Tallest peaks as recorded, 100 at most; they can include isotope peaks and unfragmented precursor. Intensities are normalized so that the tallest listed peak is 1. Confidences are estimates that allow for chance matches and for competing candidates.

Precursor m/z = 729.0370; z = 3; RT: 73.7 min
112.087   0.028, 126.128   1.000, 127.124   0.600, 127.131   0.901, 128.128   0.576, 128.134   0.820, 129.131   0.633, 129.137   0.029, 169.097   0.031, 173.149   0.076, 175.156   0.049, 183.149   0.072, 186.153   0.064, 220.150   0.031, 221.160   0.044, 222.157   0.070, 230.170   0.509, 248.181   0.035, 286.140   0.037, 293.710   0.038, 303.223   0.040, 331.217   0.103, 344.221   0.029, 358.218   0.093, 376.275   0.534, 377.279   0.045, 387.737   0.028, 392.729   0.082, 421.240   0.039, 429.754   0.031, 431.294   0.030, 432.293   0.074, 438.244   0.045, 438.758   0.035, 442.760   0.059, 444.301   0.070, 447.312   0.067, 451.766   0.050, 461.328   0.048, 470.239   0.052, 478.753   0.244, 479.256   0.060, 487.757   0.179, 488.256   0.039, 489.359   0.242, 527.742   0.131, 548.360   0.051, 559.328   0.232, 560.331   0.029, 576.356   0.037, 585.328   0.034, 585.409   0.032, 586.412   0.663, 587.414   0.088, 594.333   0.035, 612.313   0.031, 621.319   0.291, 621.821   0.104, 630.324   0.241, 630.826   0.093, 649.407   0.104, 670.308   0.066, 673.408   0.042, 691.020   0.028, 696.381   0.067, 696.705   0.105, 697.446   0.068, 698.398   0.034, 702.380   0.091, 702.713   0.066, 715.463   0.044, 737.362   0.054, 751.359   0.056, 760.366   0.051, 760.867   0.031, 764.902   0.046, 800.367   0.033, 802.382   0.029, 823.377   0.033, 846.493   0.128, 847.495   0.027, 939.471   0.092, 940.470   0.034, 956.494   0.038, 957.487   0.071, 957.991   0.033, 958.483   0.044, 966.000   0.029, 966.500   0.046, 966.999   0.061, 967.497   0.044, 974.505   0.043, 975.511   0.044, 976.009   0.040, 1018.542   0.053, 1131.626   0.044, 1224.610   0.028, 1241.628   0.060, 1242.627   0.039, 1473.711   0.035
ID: [TMT6plex]-TLDRS[Phospho]GDLGDMEPLK[TMT6plex] (99%)
PTMs: a TMT 6/10/11-plex tag on the N-terminus, phosphorylation on S5 and a TMT 6/10/11-plex tag on K15
Formula: C84[13C]8H156N21[15N]2O33PS
Calculated mass: 2184.0903 Da
Precursor mass error: -0.5 ppm
Matched intensity: 74%
Protein match: Catenin delta-1 (CTNND1, O60716)
Residues: 916-930
Organism: Homo sapiens
Residues the ladder does not order: S5-D7, G9-D10, M11-E12
Annotation: 376.275 [y1], 489.359 [y2], 586.412 [y3], 293.710 [y3^2], 846.493 [y5], 1018.542 [y7], 1131.626 [y8], 331.217 [b1], 444.301 [b2], 559.328 [b3], 358.218 [b4^2], 527.742 [b7^2], 670.308 [b10^2], 697.446 [y4-H2O], 764.902 [y12-H3PO4^2], 698.398 [b4-NH3], 392.729 [b5-H3PO4^2], 421.240 [b6-H3PO4^2], 956.494 [b7-H3PO4], 478.753 [b7-H3PO4^2], 1241.628 [b10-H3PO4], 621.319 [b10-H3PO4^2], 751.359 [b12-H3PO4^2], 303.223 [a1], 696.381 [prec-H3PO4^3], 286.140 [int. GDL], 112.087 [imm R-NH3], 230.170 [intact tag], 126.128 [reporter], 127.124 [reporter], 127.131 [reporter], 128.128 [reporter], 128.134 [reporter], 129.131 [reporter], 129.137 [reporter], 377.279 [y1+i], 479.256 [b7-H3PO4^2+i], 560.331 [b3+i], 587.414 [y3+i], 621.821 [b10-H3PO4^2+i], 847.495 [y5+i], 1242.627 [b10-H3PO4+i]

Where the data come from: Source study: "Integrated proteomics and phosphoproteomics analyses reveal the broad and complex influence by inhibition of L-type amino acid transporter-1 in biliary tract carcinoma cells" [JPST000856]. Source species: Homo sapiens. Sample conditions: strain: HuCCT1; material: biliary tract cancer cells; extract: IMAC phosphopeptide enrichment. Proteolysis was carried out with trypsin. Which instrument? Q Exactive.